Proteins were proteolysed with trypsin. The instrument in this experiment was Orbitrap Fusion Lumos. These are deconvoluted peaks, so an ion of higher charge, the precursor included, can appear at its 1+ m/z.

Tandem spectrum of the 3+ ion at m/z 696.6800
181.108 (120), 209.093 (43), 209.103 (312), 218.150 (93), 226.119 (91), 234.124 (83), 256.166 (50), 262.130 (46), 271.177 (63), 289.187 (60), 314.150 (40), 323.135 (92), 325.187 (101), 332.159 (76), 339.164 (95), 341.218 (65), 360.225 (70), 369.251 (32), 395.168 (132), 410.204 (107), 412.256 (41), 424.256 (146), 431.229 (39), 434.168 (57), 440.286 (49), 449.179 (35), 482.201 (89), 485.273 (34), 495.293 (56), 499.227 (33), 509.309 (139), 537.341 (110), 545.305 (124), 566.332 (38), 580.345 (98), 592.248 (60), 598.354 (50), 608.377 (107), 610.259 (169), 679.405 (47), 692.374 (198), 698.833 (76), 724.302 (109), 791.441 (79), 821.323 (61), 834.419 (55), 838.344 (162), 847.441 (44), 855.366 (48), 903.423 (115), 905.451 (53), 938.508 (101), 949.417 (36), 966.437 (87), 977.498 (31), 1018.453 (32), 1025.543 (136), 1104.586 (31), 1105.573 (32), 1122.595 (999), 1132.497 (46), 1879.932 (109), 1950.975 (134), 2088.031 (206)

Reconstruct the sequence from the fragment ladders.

For precursor m/z 696.6800 and charge 3+: neutral mass 2087.018 Da.

y ions read from the C-terminal end; the starting point is water plus a proton (19.018):
y2 218.150: +199.132 = tentatively A + K, order unknown
y3 289.187: +71.037 = A
y4 360.225: +71.038 = A
y6 545.305: +185.080 = tentatively A + N, or G + Q, order unknown
y7 692.374: +147.069 = F
y8 791.441: +99.067 = V
y9 938.508: +147.067 = F
y10 1025.543: +87.035 = S
y11 1122.595: +97.052 = P
y ion 1879.932: +757.337 = an unread stretch
y ion 1950.975: +71.043 = A
Interval from the last y ion to the full peptide (MH+): 137.05 = H

Take a proton (1.007) as the start and read the b series from the N-terminus:
b2 209.103: +208.096 = tentatively A + H, order unknown
b ion 395.168: +186.065 = tentatively W, or A + D, or E + G, order unknown
b ion 482.201: +87.033 = S
b ion 610.259: +128.058 = Q
b ion 724.302: +114.043 = N
b ion 838.344: +114.042 = N
b ion 966.437: +128.093 = K

From these steps alone: HA[186.065]SQNNKPSFVF[185.080]AA[199.132].

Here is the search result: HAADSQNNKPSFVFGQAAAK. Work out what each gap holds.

The gap of 186.065 is AD, calculated 186.064.
The gap of 185.080 is GQ, calculated 185.080.
The gap of 199.132 is AK, calculated 199.132.
Total: 2087.018 Da calculated, 2087.018 Da from the precursor.

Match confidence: 99%
Annotation:
| m/z | ion |
|---|---|
| 1122.595 | y11 |
| 209.103 | b2 |
| 2088.031 | precursor |
| 692.374 | y7 |
| 610.259 | b6 |
| 838.344 | b8 |
| 1025.543 | y10 |
| 1950.975 | y19 |
| 395.168 | b4 |
| 545.305 | y6 |
| 181.108 | a2 |
| 724.302 | b7 |
| 1879.932 | y18 |
| 938.508 | y9 |
| 218.150 | y2 |
| 482.201 | b5 |
| 966.437 | b9 |
| 791.441 | y8 |
| 698.833 | b13^2 |
| 332.159 | internal-PSF |
| 360.225 | y4 |
| 271.177 | y3-H2O |
| 821.323 | b8-NH3 |
| 289.187 | y3 |
| 592.248 | b6-H2O |
| 262.130 | b3-H2O |
| 847.441 | y16^2 |
| 314.150 | internal-PSF-H2O |
| 431.229 | internal-PSFV |
| 949.417 | b9-NH3 |
| 1105.573 | y11-NH3 |
| 1104.586 | y11-H2O |